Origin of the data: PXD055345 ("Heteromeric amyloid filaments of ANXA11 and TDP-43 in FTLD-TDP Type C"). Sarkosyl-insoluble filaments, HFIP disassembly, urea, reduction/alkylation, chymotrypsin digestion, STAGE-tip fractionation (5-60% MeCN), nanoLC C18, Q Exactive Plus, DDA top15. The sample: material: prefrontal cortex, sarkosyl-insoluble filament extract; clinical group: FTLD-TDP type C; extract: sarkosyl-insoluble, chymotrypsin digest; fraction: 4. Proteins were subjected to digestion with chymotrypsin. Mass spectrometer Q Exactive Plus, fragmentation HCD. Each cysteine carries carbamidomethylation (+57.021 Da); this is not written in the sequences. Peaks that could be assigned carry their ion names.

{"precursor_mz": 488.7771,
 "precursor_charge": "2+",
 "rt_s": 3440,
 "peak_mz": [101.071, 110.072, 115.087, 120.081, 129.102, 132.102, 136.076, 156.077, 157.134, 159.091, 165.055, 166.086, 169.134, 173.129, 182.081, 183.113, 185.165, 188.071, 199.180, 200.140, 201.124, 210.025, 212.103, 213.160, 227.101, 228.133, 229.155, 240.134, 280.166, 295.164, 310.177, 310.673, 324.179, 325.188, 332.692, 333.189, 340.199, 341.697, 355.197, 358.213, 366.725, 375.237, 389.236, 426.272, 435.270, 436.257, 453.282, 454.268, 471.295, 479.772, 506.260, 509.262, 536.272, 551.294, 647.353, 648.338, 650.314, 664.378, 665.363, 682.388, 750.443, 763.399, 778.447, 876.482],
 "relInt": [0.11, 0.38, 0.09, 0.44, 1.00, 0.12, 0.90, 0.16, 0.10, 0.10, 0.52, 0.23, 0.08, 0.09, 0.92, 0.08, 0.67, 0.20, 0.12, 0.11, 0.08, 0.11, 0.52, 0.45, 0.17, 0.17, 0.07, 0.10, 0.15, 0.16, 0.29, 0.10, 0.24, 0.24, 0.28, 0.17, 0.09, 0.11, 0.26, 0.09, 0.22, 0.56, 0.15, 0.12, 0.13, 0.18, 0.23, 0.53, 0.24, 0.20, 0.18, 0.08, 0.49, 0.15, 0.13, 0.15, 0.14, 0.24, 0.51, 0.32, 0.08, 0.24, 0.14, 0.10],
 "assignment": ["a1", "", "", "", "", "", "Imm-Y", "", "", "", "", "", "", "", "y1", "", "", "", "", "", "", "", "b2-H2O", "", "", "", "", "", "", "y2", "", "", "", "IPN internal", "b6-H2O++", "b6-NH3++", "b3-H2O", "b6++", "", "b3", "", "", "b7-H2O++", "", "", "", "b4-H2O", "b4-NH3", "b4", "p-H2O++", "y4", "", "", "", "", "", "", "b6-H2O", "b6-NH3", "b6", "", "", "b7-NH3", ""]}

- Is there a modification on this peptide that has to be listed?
  No.

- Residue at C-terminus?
  Y, tyrosine.

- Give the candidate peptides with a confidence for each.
  - QTKIPNIY | confident

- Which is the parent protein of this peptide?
  Dihydrolipoyl dehydrogenase, mitochondrial (DLD, P09622), residues 344 to 351.

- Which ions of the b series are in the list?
  b3, b4 and b6.